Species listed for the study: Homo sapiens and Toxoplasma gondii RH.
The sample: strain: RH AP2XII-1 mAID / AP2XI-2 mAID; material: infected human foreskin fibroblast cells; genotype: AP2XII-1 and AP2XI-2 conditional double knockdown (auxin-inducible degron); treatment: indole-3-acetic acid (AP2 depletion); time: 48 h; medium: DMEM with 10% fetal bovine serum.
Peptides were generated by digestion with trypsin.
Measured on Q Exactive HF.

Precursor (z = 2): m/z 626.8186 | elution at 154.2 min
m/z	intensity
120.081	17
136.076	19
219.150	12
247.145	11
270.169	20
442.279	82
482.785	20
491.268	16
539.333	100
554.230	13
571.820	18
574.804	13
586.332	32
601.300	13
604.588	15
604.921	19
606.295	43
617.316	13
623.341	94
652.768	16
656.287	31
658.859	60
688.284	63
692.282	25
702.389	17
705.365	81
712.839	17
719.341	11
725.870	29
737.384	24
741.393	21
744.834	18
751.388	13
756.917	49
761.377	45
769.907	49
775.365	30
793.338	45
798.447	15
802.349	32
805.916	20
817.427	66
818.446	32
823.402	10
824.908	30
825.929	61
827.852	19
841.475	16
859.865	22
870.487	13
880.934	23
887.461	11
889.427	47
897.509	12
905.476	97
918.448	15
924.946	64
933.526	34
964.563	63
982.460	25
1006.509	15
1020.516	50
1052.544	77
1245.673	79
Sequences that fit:
1. EAFSLVN[+0.9840]GVMGK	confident
Modified residues: deamidation on N7
Formula: C55H89N13O18S
Monoisotopic mass: 1251.6169 Da
Error: +4.6 ppm
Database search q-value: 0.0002
Precursor neutral mass: 1251.623 Da
Residues whose order the peaks leave open: E1-A2, G8-V9, M10-K12
Fragment matches: 120.081 immonium F, 491.268 y5, 606.295 y6, 705.365 y7, 802.349 b8-NH3, 818.446 y8, 887.461 y9-H2O, 905.476 y9, 918.448 b9, 1052.544 y10